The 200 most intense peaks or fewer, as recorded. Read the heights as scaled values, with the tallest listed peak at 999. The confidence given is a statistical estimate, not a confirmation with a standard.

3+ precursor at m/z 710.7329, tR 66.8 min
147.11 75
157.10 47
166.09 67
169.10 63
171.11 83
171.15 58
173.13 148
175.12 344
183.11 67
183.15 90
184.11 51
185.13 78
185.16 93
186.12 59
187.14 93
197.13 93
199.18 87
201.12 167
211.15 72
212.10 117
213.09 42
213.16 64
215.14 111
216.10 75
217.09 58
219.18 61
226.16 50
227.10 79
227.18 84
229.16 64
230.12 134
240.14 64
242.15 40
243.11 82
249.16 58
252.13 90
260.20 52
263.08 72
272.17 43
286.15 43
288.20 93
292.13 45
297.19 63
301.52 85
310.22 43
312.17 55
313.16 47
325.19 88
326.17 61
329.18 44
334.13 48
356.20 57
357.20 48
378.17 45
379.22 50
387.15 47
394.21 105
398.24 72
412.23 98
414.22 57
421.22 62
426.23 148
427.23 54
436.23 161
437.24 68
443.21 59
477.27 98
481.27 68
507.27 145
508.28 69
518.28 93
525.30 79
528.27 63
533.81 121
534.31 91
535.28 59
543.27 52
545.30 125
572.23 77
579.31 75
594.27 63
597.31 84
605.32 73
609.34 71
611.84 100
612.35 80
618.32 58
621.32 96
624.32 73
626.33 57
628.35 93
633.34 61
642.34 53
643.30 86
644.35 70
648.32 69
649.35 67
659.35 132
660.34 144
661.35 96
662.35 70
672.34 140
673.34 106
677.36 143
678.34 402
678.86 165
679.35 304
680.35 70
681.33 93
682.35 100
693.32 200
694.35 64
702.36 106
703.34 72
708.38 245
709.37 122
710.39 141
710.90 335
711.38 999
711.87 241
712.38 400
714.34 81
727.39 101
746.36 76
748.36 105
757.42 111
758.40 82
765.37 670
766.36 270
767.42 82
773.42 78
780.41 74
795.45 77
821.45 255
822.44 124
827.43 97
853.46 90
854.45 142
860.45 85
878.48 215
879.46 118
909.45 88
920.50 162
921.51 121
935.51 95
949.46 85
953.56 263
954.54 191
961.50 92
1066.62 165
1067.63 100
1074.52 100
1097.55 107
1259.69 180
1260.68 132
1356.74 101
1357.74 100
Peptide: [Carbamidomethyl]-TGPLPPGPPPEIVIYQELR
Estimated confidence: 65%
Other contenders: nothing close
Measured neutral mass: 2129.177 Da
Fragment assignments: 175.12 -> y1+ | 216.10 -> b2+ | 288.20 -> y2+ | 313.16 -> b3+ | 398.24 -> a4+ | 426.23 -> b4+ | 528.27 -> y4-NH3+ | 545.30 -> y4+ | 659.35 -> b7-H2O+ | 677.36 -> b7+ | 708.38 -> y5+ | 709.37 -> y5+ iso1 | 727.39 -> y12++ | 795.45 -> y14-H2O++ | 821.45 -> y6+ | 853.46 -> b9-H2O+ | 1097.55 -> b11+ | 1259.69 -> y10+ | 1356.74 -> y11+ | 1357.74 -> y11+ iso1

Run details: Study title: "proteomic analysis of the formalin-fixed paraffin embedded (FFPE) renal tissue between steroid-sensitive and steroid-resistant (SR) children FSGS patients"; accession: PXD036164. The sample analysed here came from Homo sapiens. Experimental condition: material: kidney biopsy, formalin-fixed paraffin-embedded; clinical group: focal segmental glomerulosclerosis (children). The protease here was trypsin. Instrument used: Q Exactive HF. Fragmentation used: HCD.